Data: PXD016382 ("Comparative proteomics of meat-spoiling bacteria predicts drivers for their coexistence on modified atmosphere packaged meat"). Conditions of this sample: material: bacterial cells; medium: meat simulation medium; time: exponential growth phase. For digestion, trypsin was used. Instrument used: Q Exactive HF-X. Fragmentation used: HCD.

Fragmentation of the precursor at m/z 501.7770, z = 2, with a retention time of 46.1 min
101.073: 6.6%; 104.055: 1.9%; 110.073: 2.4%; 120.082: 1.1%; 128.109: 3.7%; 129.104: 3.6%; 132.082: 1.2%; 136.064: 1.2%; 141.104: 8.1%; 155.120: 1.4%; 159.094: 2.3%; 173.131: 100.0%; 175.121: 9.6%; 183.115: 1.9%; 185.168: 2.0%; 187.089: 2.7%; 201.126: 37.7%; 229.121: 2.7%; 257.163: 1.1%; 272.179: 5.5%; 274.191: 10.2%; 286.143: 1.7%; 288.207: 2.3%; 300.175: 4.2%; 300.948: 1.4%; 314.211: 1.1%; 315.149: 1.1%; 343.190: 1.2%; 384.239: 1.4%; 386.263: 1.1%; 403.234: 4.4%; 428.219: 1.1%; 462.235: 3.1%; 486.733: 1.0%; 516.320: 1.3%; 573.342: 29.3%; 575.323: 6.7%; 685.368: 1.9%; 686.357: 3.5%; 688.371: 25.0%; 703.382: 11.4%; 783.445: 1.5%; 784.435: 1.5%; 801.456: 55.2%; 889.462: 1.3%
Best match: LWQLTADR (fairly high)
Formula: C45H71N13O13 | Theoretical neutral mass: 1001.5294 Da | Share of listed intensity explained: 15% | Bond coverage: 5 of 7 | Neutral mass: 1001.539 Da | Order not fixed by the main ion series: T5-D7
Peak annotations: y6+ = 703.382, y1+ = 175.121, y5+ = 575.323, imm(Q) = 101.073, a2+ = 272.179, b2+ = 300.175, y6-NH3+ = 686.357, y4+ = 462.235, imm(W) = 159.094, y6-H2O+ = 685.368, y7+ = 889.462, y6-H2O++ = 343.190
Further peaks fit a co-eluting peptide: TVLDGIEVR/2 at m/z 501.29, with b2+ = 201.126, y2+ = 274.191, b3+ = 314.211, y3+ = 403.234, y4+ = 516.320, y5+ = 573.342, y6+ = 688.371, y7+ = 801.456